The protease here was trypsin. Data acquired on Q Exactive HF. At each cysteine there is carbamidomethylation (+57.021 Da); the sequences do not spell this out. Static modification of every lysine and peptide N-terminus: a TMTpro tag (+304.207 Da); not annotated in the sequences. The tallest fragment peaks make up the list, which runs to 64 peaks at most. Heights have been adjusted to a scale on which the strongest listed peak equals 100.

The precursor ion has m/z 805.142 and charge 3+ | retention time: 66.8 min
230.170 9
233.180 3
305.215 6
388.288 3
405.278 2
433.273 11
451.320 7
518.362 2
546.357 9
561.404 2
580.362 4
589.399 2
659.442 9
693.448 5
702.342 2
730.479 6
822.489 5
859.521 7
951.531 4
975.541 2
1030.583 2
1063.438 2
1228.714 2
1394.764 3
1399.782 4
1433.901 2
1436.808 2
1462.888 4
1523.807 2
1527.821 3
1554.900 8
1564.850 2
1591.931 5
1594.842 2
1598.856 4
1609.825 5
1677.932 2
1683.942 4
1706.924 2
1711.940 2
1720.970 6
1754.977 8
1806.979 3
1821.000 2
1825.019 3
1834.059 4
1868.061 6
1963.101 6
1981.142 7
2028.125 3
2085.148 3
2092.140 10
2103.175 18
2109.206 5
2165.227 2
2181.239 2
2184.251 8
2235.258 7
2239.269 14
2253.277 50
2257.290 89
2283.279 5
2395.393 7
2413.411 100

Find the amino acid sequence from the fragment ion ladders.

Since the precursor at m/z 805.142 has charge 3+, its neutral mass is 2412.404 Da.

In the y series, reading runs from the C-terminus and begins at water plus a proton (19.018):
y1 451.320: +432.302 = K(+304.21)
y2 580.362: +129.042 = E
y3 693.448: +113.086 = L/I
y4 822.489: +129.041 = E
y5 951.531: +129.042 = E
y(n) 1554.900: +603.369 = unidentified residues
y(n) 1683.942: +129.042 = E
y(n) 1754.977: +71.035 = A
y(n) 1868.061: +113.084 = L/I
y(n) 1981.142: +113.081 = L/I
Subtract the last y ion from the whole peptide (MH+): 432.27 = Q with the terminal +304.21

b series, N-terminal end first, starting from the mass of a proton (1.007):
b1 433.273: +432.266 = Q with the terminal +304.21
b2 546.357: +113.084 = L/I
b3 659.442: +113.085 = L/I
b4 730.479: +71.037 = A
b5 859.521: +129.042 = E
b7 1030.583: +171.062 = possibly G + N (order not shown)
b8 1462.888: +432.305 = K(+304.21)
b9 1591.931: +129.043 = E
b10 1720.970: +129.039 = E
b11 1834.059: +113.089 = L/I
b12 1963.101: +129.042 = E
What is left from the last b ion to MH+ less water: 432.30 = K(+304.21)

Partial sequence: QLLAE[171.062]KEELEK. L stands for leucine or isoleucine, which have the same mass.

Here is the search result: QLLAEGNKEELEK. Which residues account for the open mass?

- GN: calculated 171.064, observed 171.062
Calculated mass 2412.405 Da; observed 2412.404 Da.

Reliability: very high, 99%
Matched peaks:
| m/z | ion |
|---|---|
| 2413.411 | precursor |
| 433.273 | b1 |
| 659.442 | b3 |
| 546.357 | b2 |
| 1554.900 | y8 |
| 1754.977 | y10 |
| 1981.142 | y12 |
| 451.320 | y1 |
| 859.521 | b5 |
| 1963.101 | b12 |
| 1720.970 | b10 |
| 730.479 | b4 |
| 1868.061 | y11 |
| 305.215 | tag ion |
| 693.448 | y3 |
| 822.489 | y4 |
| 1591.931 | b9 |
| 1683.942 | y9 |
| 580.362 | y2 |
| 1834.059 | b11 |
| 951.531 | y5 |
| 1462.888 | b8 |
| 1030.583 | b7 |
| 405.278 | a1 |
| 518.362 | a2 |